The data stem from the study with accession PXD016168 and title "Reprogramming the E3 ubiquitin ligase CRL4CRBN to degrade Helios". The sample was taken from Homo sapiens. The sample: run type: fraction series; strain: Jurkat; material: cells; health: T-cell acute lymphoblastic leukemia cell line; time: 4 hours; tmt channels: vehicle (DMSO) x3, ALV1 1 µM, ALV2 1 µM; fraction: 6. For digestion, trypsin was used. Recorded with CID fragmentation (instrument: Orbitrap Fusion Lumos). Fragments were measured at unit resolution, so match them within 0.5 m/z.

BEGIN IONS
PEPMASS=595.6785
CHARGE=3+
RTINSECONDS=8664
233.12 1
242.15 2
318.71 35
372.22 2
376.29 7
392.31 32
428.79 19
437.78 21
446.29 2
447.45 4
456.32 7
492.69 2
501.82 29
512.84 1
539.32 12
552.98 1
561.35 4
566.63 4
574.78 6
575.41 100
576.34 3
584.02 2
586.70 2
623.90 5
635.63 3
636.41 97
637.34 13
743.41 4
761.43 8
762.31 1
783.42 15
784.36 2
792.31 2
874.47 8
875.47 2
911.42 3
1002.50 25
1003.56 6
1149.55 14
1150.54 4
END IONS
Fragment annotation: 376.29 (y1); 539.32 (y2); 636.41 (y3); 318.71 (y3^2+); 783.42 (y4); 392.31 (y4^2+); 911.42 (y5); 456.32 (y5^2+); 761.43 (b5); 874.47 (b6); 437.78 (b6^2+); 1002.50 (b7); 501.82 (b7^2+); 1149.55 (b8); 575.41 (b8^2+); 623.90 (b9^2+); 743.41 (b5-H2O); 428.79 (b6-H2O^2+); 492.69 (b7-H2O^2+); 637.34 (y3 isotope); 762.31 (b5 isotope); 784.36 (y4 isotope); 875.47 (b6 isotope); 1003.56 (b7 isotope); 1150.54 (b8 isotope)
ID: [+229.1629]-TLDTTLQFPYK[+229.1629]
ID confidence: very strong
Modified residues: a TMT 6/10/11-plex tag on the N-terminus and a TMT 6/10/11-plex tag on K11
Calculated mass: 1784.0126 Da
Intensity explained: 92%
Observed mass: 1784.014 Da